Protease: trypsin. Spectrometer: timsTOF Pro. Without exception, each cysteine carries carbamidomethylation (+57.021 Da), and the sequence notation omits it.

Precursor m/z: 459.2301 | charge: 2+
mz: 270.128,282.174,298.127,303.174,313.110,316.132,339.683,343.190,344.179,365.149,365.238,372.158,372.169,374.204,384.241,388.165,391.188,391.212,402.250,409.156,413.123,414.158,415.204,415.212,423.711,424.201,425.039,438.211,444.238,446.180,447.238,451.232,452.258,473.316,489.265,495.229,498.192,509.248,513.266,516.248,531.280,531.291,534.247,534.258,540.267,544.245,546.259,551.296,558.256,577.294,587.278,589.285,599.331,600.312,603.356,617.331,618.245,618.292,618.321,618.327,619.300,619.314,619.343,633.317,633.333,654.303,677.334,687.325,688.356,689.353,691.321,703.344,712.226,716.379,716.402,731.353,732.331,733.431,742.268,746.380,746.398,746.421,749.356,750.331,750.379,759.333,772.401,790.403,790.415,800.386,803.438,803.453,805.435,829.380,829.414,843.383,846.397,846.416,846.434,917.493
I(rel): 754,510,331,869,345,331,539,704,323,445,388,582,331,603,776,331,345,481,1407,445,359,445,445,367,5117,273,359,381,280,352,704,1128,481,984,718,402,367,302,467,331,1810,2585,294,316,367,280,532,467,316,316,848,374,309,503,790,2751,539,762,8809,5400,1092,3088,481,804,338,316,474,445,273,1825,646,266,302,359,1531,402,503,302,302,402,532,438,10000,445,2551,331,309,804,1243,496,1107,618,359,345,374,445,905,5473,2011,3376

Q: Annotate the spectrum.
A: y3 +AGR (303.174), y4 +V (402.250), y5 +E (531.291), y6 +S (618.321), y7 +M (749.356), y8 +P (846.416), y8^2 (423.711), y6-H2O (600.312), y7-H2O (731.353), y7-NH3 (732.331), y8-NH3 (829.380), y8-NH3^2 (415.204), internal PMS (316.132), internal PMSEV (544.245)

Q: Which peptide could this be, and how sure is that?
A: APMSEVAGR
Certainty: very strong, 99%